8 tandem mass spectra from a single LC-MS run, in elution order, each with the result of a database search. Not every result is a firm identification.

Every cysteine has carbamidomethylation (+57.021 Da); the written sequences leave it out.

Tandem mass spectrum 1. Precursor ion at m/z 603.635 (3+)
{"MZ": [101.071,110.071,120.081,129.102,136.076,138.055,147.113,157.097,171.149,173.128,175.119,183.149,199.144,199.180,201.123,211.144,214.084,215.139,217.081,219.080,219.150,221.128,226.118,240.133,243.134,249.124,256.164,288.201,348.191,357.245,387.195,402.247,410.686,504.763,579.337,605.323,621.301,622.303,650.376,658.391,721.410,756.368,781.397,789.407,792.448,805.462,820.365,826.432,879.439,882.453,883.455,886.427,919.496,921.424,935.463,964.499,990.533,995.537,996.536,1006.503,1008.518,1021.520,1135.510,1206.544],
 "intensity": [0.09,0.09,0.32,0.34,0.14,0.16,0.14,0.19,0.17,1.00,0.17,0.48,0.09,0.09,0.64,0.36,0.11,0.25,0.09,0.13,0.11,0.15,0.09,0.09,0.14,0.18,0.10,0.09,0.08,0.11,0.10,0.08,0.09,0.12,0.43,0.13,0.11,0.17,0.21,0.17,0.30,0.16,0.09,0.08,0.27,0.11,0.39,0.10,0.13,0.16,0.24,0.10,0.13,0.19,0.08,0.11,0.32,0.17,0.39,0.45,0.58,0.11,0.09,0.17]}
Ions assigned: 110.071 = imm(H) | 120.081 = imm(F) | 129.102 = a(2) | 136.076 = imm(Y) | 147.113 = y(1) | 157.097 = b(2) | 256.164 = b(3) | 410.686 = y(6)++ | 756.368 = y(6)-CH4SO | 789.407 = b(8) | 820.365 = y(6) | 1135.510 = y(9) | 1206.544 = y(10)
Rank 1: VGVTFVADVTPYEHM[Oxidation]K (near certain)
Monoisotopic mass: 1807.8815 Da | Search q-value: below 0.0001 | Observed mass: 1807.883 Da

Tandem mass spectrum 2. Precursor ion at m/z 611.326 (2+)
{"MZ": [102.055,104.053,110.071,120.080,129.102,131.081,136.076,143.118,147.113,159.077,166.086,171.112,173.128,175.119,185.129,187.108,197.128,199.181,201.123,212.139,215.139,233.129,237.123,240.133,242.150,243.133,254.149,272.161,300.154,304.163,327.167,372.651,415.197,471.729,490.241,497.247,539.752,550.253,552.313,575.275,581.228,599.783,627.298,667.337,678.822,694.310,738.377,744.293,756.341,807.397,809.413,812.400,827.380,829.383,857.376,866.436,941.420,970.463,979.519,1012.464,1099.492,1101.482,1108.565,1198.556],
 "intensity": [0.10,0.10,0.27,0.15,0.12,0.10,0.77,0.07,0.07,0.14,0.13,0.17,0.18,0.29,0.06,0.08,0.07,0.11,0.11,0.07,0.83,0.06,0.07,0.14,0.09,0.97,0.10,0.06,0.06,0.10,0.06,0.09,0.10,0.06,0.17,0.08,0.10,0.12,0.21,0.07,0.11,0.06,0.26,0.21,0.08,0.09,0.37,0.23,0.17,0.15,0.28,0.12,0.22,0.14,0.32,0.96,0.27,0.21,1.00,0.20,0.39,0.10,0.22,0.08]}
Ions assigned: 102.055 = imm(E) | 136.076 = imm(Y) | 143.118 = int LG-CO | 171.112 = int LG | 175.119 = y(1) | 215.139 = a(2) | 242.150 = int LGA | 243.133 = b(2) | 300.154 = int ELG | 552.313 = y(4) | 667.337 = y(5) | 738.377 = y(6) | 809.413 = y(7) | 866.436 = y(8) | 979.519 = y(9) | 1108.565 = y(10)
Rank 1: IELGAADYTLR (near certain)
Monoisotopic mass: 1220.6401 Da | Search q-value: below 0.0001 | Observed mass: 1220.637 Da
Likely interfering peptide: YPSGHSDILLGTVSANAEHWER (4+), giving 304.163 = y(2) | 490.241 = y(3) | 627.298 = y(4) | 744.293 = b(7) | 756.341 = y(5) | 827.380 = y(6) | 857.376 = b(8) | 941.420 = y(7) | 970.463 = b(9) | 1012.464 = y(8) | 1099.492 = y(9) | 1198.556 = y(10)

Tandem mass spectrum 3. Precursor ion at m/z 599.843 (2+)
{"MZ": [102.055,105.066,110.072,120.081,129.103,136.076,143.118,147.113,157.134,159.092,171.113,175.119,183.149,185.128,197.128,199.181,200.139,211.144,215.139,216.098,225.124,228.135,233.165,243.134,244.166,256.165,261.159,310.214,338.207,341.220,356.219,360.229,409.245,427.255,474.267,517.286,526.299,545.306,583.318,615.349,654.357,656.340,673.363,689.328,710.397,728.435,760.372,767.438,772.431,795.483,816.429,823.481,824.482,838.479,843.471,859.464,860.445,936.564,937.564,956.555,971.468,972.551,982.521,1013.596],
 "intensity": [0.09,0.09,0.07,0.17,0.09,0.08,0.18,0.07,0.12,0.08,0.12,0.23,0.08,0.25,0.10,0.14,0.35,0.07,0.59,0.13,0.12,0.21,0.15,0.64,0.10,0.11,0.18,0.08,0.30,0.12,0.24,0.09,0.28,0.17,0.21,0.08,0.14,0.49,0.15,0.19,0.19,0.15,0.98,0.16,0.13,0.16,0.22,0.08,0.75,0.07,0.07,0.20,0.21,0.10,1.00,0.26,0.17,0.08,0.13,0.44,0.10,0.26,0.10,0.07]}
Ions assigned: 102.055 = a(1) | 143.118 = int AV-CO | 157.134 = int LA-CO | 171.113 = int AV | 175.119 = y(1) | 185.128 = int LA | 200.139 = int VQ-CO | 215.139 = a(2) | 225.124 = b(2)-H2O | 228.135 = int VQ | 243.134 = b(2) | 256.165 = int AAL | 338.207 = b(3)-H2O | 356.219 = b(3) | 409.245 = b(4)-H2O | 427.255 = b(4) | 474.267 = y(4) | 545.306 = y(5) | 656.340 = y(6)-NH3 | 673.363 = y(6) | 772.431 = y(7) | 843.471 = y(8) | 956.555 = y(9)
Rank 1: ELLAVQAALDR (near certain)
Monoisotopic mass: 1197.6717 Da | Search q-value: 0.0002 | Observed mass: 1197.671 Da
Likely interfering peptide: FLVAIAGPPGAGK (2+), giving 147.113 = y(1) | 261.159 = b(2) | 360.229 = b(3) | 526.299 = y(6) | 583.318 = y(7) | 654.357 = y(8) | 767.438 = y(9) | 838.479 = y(10)

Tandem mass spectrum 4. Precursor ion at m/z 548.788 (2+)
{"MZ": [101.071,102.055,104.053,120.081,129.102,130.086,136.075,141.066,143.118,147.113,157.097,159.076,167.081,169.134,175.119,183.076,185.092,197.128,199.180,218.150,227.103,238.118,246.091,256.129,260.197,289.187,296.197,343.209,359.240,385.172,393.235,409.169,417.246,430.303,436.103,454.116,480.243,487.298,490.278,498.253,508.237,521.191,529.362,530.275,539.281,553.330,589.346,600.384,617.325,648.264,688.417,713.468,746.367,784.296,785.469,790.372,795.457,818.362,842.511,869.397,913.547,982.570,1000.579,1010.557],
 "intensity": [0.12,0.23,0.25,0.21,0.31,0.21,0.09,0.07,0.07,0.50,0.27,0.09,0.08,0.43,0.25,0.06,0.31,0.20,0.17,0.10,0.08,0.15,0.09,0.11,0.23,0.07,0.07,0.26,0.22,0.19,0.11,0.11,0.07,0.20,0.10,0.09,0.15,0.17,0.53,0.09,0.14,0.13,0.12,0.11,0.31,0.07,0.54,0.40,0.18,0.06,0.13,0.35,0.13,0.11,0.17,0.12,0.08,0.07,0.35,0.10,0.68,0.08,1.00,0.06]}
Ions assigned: 101.071 = imm(Q) | 102.055 = imm(E) | 120.081 = imm(F) | 175.119 = y(1) | 183.076 = b(2) | 343.209 = y(3) | 393.235 = y(7)++ | 409.169 = b(4) | 480.243 = a(5) | 490.278 = y(4) | 508.237 = b(5) | 589.346 = y(5) | 688.417 = y(6) | 785.469 = y(7)
Rank 1: [Gln->pyro-Glu]-QAEPVVFPAR (very likely)
Monoisotopic mass: 1095.5713 Da | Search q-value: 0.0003 | Observed mass: 1095.561 Da

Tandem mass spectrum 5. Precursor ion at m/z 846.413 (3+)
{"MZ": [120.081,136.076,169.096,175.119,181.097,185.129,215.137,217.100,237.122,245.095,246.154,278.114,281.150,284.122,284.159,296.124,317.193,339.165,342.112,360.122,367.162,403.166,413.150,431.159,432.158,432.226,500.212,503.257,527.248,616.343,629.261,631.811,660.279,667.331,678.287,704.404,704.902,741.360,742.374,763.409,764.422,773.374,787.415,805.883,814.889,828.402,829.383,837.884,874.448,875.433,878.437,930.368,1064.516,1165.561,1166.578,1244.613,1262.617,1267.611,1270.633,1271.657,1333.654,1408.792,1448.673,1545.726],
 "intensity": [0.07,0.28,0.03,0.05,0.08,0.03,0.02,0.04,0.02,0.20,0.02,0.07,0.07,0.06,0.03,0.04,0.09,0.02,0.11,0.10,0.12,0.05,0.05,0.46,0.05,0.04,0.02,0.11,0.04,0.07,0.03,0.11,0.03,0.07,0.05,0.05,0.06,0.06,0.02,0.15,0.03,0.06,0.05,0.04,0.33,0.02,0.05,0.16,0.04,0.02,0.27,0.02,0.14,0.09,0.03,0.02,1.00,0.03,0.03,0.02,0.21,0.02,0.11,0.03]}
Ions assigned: 120.081 = imm(F) | 175.119 = y(1) | 787.415 = y(7) | 874.448 = y(8) | 1267.611 = b(13)
Rank 1: HSGQIAFPGGSIDPADISPEMAAIR (toss-up)
Observed mass: 2536.217 Da
Likely interfering peptide: M[Oxidation]PDAPTWDFIADAAR (2+), giving 245.095 = b(2) | 317.193 = y(3) | 360.122 = b(3) | 431.159 = b(4) | 503.257 = y(5) | 616.343 = y(6) | 629.261 = b(6) | 763.409 = y(7) | 878.437 = y(8) | 930.368 = b(8) | 1064.516 = y(9) | 1165.561 = y(10) | 1262.617 = y(11) | 1333.654 = y(12)

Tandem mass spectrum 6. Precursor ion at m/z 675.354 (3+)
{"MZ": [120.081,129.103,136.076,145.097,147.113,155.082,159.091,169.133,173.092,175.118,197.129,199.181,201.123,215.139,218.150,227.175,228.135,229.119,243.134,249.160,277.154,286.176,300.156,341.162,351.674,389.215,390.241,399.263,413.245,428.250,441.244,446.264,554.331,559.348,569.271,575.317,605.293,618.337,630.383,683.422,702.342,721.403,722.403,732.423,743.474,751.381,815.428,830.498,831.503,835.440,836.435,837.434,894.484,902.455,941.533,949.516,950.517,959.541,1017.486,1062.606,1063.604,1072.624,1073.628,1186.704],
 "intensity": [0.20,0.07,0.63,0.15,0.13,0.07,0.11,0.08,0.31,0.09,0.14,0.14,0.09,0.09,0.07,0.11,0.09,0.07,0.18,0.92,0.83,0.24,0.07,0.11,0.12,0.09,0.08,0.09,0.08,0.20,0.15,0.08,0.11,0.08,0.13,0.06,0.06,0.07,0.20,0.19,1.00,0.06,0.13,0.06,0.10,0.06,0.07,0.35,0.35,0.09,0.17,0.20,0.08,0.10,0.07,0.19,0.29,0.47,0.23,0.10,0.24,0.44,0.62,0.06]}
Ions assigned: 159.091 = imm(W) | 175.118 = y(1) | 228.135 = b(2) | 351.674 = y(6)++ | 441.244 = b(4) | 554.331 = b(5) | 605.293 = y(5) | 702.342 = y(6) | 815.428 = y(7) | 894.484 = b(8) | 902.455 = y(8) | 1017.486 = y(9)
Rank 1: INNVLPGWIDSLPATEER (near certain)
Monoisotopic mass: 2023.0375 Da | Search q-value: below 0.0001 | Observed mass: 2023.040 Da

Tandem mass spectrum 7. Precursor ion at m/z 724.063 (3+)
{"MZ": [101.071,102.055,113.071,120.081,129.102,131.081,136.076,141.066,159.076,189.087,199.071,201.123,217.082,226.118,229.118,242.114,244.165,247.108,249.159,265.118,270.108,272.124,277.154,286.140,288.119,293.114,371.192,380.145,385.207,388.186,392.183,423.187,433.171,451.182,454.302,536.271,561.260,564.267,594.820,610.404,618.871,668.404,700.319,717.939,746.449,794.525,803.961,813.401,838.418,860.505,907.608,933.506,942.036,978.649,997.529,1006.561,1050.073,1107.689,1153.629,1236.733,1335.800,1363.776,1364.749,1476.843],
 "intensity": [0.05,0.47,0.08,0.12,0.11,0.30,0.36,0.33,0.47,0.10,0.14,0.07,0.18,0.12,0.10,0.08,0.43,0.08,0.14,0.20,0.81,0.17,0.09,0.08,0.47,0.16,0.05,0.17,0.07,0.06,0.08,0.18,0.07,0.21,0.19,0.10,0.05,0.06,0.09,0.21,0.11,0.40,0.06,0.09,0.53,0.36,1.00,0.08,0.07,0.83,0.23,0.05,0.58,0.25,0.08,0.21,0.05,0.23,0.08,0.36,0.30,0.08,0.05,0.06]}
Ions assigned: 102.055 = imm(E) | 129.102 = y(1)-H2O | 131.081 = a(2) | 136.076 = imm(Y) | 141.066 = b(2)-H2O | 159.076 = b(2) | 189.087 = int SE-CO | 199.071 = int SE-H2O | 201.123 = int LD-CO | 217.082 = int SE | 229.118 = int LD | 244.165 = y(2) | 249.159 = int YL-CO | 265.118 = int EY-CO | 270.108 = b(3)-H2O | 272.124 = int DGV | 277.154 = int YL | 286.140 = int LDG | 288.119 = b(3) | 293.114 = int EY | 371.192 = int DGVV | 380.145 = int SEY | 385.207 = int LDGV | 392.183 = int YLD | 423.187 = a(4) | 433.171 = b(4)-H2O | 451.182 = b(4) | 454.302 = y(4) | 536.271 = a(5) | 564.267 = b(5) | 610.404 = y(5) | 618.871 = y(11)++ | 668.404 = y(12)++ | 717.939 = y(13)++ | 746.449 = y(14)++ | 794.525 = y(7) | 803.961 = y(15)++ | 860.505 = y(16)++ | 907.608 = y(8) | 942.036 = y(17)++ | 978.649 = y(9) | 1006.561 = y(18)++ | 1050.073 = y(19)++ | 1107.689 = y(10) | 1236.733 = y(11) | 1335.800 = y(12)
Rank 1: ASEYLDGVVEEALALRPLPK (near certain)
Monoisotopic mass: 2169.1681 Da | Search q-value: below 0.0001 | Observed mass: 2169.167 Da

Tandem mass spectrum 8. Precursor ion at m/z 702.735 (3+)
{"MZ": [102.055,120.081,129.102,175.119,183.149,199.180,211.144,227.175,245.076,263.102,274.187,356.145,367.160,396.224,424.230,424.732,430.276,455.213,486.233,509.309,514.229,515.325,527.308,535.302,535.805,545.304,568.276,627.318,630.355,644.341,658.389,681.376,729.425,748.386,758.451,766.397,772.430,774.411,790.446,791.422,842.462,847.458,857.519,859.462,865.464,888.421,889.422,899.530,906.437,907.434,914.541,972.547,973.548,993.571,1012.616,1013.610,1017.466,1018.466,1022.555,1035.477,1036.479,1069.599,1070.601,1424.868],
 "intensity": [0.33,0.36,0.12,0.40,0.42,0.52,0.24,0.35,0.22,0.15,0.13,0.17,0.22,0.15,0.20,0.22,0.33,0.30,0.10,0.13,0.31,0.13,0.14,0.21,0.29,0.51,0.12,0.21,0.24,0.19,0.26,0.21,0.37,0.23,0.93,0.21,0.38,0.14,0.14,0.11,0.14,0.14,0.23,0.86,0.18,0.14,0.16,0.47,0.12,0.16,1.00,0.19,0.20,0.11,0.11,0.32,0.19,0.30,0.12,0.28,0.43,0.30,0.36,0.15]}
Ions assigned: 175.119 = y(1) | 396.224 = b(5)-H2O | 509.309 = b(6)-H2O | 515.325 = y(4) | 630.355 = y(5) | 729.425 = y(6) | 790.446 = y(14)++ | 899.530 = y(8) | 1012.616 = y(9)
Rank 1: GAATLLPLNDQLGIVDLNIR (very likely)
Monoisotopic mass: 2105.1845 Da | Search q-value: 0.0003 | Observed mass: 2105.183 Da
Likely interfering peptide: ILPEEVPLTVVGVGSNILVR (3+), giving 227.175 = b(2) | 274.187 = y(2) | 681.376 = b(6) | 758.451 = y(7) | 857.519 = y(8) | 914.541 = y(9) | 1013.610 = y(10)

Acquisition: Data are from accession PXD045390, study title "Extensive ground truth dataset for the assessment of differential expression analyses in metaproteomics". A ground-truth metaproteomics dataset built to benchmark statistical methods for differential protein abundance. Six microbes were grown in biological quadruplicate under one or two conditions (temperature, light, medium, or closely related strains) and their peptides were mixed at defined ratios into three background matrices (mouse feces, sterile corn root, gnotobiotic mouse feces), giving 13 mixes of different complexity in quadruplicate; pure cultures were also measured. Digestion: trypsin. MS/MS on Orbitrap Exploris 480, fragmentation by HCD.